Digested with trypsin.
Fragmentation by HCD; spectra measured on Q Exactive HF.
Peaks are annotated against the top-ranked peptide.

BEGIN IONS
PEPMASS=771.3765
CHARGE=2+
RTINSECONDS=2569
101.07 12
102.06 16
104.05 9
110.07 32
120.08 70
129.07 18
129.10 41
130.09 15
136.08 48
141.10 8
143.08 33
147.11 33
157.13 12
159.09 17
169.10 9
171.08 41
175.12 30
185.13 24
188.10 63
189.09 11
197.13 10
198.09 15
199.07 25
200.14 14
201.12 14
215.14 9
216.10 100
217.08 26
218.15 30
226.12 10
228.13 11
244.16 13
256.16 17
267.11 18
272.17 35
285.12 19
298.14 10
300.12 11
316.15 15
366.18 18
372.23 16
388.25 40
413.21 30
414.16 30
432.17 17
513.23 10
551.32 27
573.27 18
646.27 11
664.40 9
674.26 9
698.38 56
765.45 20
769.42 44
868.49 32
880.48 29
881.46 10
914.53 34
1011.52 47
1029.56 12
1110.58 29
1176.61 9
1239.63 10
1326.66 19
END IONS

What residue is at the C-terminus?
K (lysine).

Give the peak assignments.
147.11 y1 +K
218.15 y2 +A
388.25 y4 +GI
551.32 y5 +Y
664.40 y6 +L
765.45 y7 +T
880.48 y8 +D
1011.52 y9 +M
1110.58 y10 +V
1239.63 y11 +E
1326.66 y12 +S
216.10 b2 +NT
432.17 b4 +SE
129.10 y1-H2O
130.09 y1-NH3
200.14 y2-H2O
201.12 y2-NH3
198.09 b2-H2O
199.07 b2-NH3
285.12 b3-H2O
414.16 b4-H2O
513.23 b5-H2O
188.10 a2
157.13 int. IA-CO
171.08 int. TS-H2O
185.13 int. IA
189.09 int. TS
197.13 int. TL-H2O
215.14 int. TL
217.08 int. SE
298.14 int. SEV-H2O
316.15 int. SEV
102.06 imm(E)
104.05 imm(M)
136.08 imm(Y)

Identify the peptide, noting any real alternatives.
  NTSEVMDTLYGIAK, 99%